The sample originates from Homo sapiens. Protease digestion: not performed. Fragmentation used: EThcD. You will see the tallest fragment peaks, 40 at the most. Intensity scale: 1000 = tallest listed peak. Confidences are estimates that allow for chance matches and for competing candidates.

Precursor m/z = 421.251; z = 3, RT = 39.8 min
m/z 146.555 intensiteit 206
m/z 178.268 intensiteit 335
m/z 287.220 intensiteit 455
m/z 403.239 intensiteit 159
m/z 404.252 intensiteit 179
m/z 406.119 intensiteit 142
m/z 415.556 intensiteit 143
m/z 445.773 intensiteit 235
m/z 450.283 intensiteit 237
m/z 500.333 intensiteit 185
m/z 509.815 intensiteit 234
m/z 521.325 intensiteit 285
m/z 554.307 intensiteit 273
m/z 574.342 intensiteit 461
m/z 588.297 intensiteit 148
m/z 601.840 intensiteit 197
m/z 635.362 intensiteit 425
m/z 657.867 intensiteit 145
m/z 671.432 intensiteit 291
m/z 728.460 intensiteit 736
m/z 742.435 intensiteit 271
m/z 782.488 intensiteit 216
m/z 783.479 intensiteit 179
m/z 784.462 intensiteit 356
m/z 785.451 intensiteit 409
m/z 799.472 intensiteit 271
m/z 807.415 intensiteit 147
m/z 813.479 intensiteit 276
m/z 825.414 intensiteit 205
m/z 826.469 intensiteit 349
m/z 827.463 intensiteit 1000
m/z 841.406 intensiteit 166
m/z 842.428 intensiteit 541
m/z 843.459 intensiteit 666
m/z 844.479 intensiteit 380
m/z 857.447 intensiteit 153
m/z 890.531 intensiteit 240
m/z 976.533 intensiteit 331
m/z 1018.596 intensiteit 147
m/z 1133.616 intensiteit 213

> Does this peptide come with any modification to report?
No, nothing to report.

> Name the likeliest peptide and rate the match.
LRYANRVKEL
Match probability: 0.99

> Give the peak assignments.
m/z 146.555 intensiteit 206 unassigned
m/z 178.268 intensiteit 335 unassigned
m/z 287.220 intensiteit 455 c2
m/z 403.239 intensiteit 159 unassigned
m/z 404.252 intensiteit 179 unassigned
m/z 406.119 intensiteit 142 unassigned
m/z 415.556 intensiteit 143 unassigned
m/z 445.773 intensiteit 235 c7++
m/z 450.283 intensiteit 237 c3
m/z 500.333 intensiteit 185 unassigned
m/z 509.815 intensiteit 234 c8++
m/z 521.325 intensiteit 285 c4
m/z 554.307 intensiteit 273 unassigned
m/z 574.342 intensiteit 461 c9++
m/z 588.297 intensiteit 148 unassigned
m/z 601.840 intensiteit 197 unassigned
m/z 635.362 intensiteit 425 c5
m/z 657.867 intensiteit 145 unassigned
m/z 671.432 intensiteit 291 unassigned
m/z 728.460 intensiteit 736 unassigned
m/z 742.435 intensiteit 271 z6
m/z 782.488 intensiteit 216 unassigned
m/z 783.479 intensiteit 179 unassigned
m/z 784.462 intensiteit 356 unassigned
m/z 785.451 intensiteit 409 unassigned
m/z 799.472 intensiteit 271 unassigned
m/z 807.415 intensiteit 147 unassigned
m/z 813.479 intensiteit 276 z7
m/z 825.414 intensiteit 205 unassigned
m/z 826.469 intensiteit 349 unassigned
m/z 827.463 intensiteit 1000 unassigned
m/z 841.406 intensiteit 166 unassigned
m/z 842.428 intensiteit 541 unassigned
m/z 843.459 intensiteit 666 unassigned
m/z 844.479 intensiteit 380 unassigned
m/z 857.447 intensiteit 153 unassigned
m/z 890.531 intensiteit 240 c7
m/z 976.533 intensiteit 331 z8
m/z 1018.596 intensiteit 147 unassigned
m/z 1133.616 intensiteit 213 unassigned

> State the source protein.
Kinesin-like protein KIF2A (KIF2A, O00139), residues 544 to 553.

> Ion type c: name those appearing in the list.
c2, c3, c4, c5, c7, c8 and c9.